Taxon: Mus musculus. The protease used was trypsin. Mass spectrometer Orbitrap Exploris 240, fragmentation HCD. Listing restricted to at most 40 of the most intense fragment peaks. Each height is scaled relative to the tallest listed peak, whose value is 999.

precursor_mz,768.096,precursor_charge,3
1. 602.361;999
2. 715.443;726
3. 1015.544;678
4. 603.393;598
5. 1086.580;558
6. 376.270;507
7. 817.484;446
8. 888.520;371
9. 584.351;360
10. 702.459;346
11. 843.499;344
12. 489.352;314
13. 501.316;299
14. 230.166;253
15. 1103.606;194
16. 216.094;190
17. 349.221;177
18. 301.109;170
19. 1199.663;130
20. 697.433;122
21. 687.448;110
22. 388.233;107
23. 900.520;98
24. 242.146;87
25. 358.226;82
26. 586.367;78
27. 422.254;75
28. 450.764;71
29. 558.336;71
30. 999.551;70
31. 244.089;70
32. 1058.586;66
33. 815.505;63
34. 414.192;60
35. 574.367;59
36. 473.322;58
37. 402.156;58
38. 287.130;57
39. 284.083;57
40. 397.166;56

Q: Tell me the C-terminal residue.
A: K, that is, lysine.

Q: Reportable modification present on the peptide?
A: Yes (a TMT 6/10/11-plex tag on the N-terminus and a TMT 6/10/11-plex tag on K18).

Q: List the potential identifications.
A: (+229.16)-GTLTLQGDALSQADVNLK(+229.16) (0.99)

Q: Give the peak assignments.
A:
376.270,y1
489.352,y2
603.393,y3
702.459,y4
817.484,y5
888.520,y6
1103.606,y8
388.233,b2
501.316,b3
602.361,b4
715.443,b5
843.499,b6
900.520,b7
1015.544,b8
1086.580,b9
1199.663,b10
586.367,y3-NH3
999.551,y7-NH3
584.351,b4-H2O
697.433,b5-H2O
473.322,a3
574.367,a4
687.448,a5
815.505,a6
1058.586,a9
216.094,internal SQ
242.146,internal LQ
244.089,internal GDA
287.130,internal SQA
301.109,internal QGD
402.156,internal SQAD
414.192,internal LQGD
230.166,cleaved tag

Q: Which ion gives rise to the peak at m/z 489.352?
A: That peak, m/z 489.352, is y2: the last 2 residues (LK), charge 1+.

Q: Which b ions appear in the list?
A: b2, b3, b4, b5, b6, b7, b8, b9 and b10.

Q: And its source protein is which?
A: Protein rogdi homolog (Rogdi, Q3TDK6), residues 73 to 90.